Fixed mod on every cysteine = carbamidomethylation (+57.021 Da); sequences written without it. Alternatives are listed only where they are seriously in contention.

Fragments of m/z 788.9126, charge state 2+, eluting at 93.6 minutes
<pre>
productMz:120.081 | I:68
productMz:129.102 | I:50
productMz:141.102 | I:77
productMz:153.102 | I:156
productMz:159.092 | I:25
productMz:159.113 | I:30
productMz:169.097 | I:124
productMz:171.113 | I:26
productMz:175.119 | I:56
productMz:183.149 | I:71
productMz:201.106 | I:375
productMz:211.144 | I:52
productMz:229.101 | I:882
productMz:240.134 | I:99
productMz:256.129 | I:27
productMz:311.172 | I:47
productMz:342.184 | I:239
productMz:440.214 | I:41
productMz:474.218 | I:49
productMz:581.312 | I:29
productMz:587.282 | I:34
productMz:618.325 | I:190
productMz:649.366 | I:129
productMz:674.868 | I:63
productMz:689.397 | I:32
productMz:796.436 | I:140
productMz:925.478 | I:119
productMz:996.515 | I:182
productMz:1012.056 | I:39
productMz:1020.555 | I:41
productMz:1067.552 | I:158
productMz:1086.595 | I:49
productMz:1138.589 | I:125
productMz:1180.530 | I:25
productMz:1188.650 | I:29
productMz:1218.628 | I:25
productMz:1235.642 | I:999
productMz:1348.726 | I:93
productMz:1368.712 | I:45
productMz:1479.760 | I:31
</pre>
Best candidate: PMLPAAAEFPYTLR
Confidence: confident, 99%
PTMs: none; Formula: C74H113N17O19S; Precursor error: -0.8 ppm; Share of listed intensity explained: 87%; Backbone bonds with an ion: 10 of 13; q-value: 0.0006; Observed mass: 1575.811 Da; Residues whose order the peaks leave open: P10-L13
Identified fragments: 120.081 Imm-F, 141.102 internal PA-CO, 169.097 internal PA, 175.119 y1+, 183.149 internal LP-CO, 201.106 a2+, 211.144 internal LP, 229.101 b2+, 240.134 internal PAA, 311.172 internal PAAA, 342.184 b3+, 440.214 internal PAAAE, 581.312 b6+, 587.282 internal PAAAEF, 618.325 y11++, 649.366 y5+, 674.868 y12++, 796.436 y6+, 925.478 y7+, 996.515 y8+, 1067.552 y9+, 1138.589 y10+, 1235.642 y11+, 1348.726 y12+, 1479.760 y13+

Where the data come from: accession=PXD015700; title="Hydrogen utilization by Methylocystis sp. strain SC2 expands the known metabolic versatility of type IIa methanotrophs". Species: Methylocystis hydrogenophila. The enzyme used for digestion was trypsin. Instrument for these spectra: Q Exactive.